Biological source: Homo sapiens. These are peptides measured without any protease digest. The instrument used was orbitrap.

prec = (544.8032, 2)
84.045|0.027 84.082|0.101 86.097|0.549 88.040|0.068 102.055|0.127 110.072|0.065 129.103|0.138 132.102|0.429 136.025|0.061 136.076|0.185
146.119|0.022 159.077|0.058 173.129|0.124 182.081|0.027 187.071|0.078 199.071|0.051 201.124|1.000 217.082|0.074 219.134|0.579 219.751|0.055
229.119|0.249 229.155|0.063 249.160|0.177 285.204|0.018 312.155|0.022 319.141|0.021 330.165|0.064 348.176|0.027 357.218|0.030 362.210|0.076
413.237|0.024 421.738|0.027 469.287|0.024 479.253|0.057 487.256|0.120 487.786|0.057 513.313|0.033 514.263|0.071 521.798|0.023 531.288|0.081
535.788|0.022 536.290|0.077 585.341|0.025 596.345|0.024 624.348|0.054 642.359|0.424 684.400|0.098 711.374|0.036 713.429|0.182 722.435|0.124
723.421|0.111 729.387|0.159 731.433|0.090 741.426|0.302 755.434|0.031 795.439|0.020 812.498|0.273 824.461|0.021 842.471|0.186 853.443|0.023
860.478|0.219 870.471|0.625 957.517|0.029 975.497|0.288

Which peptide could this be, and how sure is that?
DLERKVESL
Probability: 0.99

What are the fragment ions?
  132.102 y1 +L
  219.134 y2 +S
  348.176 y3 +E
  860.478 y7
  229.119 b2 +DL
  514.263 b4 +ER
  642.359 b5 +K
  741.426 b6 +V
  870.471 b7 +E
  479.253 b8 2+ +S
  713.429 y6-H2O
  357.218 y6-H2O 2+
  842.471 y7-H2O
  421.738 y7-H2O 2+
  624.348 b5-H2O
  723.421 b6-H2O
  362.210 b6-H2O 2+
  853.443 b7-NH3
  88.040 a1
  201.124 a2
  330.165 a3
  536.290 precursor-NH3 2+
  199.071 internal ES-H2O
  217.082 internal ES
  285.204 internal RK
  513.313 internal ERKV
  84.045 imm E-H2O
  84.082 imm K-NH3
  86.097 imm L/I
  102.055 imm E

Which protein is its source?
Vimentin (VIM, P08670), residues 219 to 227.